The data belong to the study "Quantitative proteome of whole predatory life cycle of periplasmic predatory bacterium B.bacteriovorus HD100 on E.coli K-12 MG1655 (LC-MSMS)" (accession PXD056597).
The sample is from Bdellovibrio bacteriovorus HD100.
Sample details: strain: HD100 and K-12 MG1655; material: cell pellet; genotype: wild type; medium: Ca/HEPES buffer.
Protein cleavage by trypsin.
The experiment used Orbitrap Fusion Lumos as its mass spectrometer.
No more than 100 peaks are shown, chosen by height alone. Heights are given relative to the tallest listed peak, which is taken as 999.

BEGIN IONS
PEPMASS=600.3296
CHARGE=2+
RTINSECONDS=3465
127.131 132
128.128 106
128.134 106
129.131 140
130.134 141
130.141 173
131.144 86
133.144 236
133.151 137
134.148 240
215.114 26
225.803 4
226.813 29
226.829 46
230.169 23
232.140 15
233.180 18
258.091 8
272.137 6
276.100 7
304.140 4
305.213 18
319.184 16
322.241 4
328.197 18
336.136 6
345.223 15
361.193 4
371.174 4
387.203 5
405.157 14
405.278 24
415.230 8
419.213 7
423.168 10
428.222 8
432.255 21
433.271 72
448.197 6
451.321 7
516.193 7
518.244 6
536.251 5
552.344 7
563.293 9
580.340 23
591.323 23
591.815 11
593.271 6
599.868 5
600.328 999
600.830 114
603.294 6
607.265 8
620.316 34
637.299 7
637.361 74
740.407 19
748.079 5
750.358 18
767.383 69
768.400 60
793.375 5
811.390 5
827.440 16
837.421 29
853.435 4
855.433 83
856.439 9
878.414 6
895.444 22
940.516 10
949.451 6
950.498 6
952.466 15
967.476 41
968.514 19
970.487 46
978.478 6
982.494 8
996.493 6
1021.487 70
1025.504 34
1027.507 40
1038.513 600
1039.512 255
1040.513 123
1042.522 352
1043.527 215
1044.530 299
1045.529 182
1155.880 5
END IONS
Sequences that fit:
#1 [TMTpro]-QFGMSIGR (0.99)
Modified residues: a TMTpro tag on the N-terminus; Mass error: -0.6 ppm; Cleavages seen: 6 of 7; Measured neutral mass: 1198.645 Da
Annotation: p++ (600.328); reporter ion (134.148); reporter ion (133.144); reporter ion (130.141); reporter ion (130.134); reporter ion (129.131); reporter ion (133.151); reporter ion (127.131); p++ isotope (600.830); reporter ion (128.134); reporter ion (128.128); reporter ion (131.144); b5 (855.433); b3 (637.361); b1 (433.271); y7 (767.383); b4 (768.400); y6 (620.316); b5-H2O (837.421); y2-NH3 (215.114); a1 (405.278); p-H2O++ (591.323); b2 (580.340); y4 (432.255); a4 (740.407); b6 (968.514); cleaved tag (305.213); y7-NH3 (750.358); y3-NH3 (328.197); a5 (827.440); y3 (345.223); y2 (232.140); p-NH3++ (591.815); internal-FGMS (423.168); a6 (940.516); y5 (563.293); b5 isotope (856.439); y4-NH3 (415.230); internal-GMS-H2O (258.091); a2 (552.344); internal-GMS (276.100); b6-H2O (950.498); y6-NH3 (603.294); internal-FGM (336.136)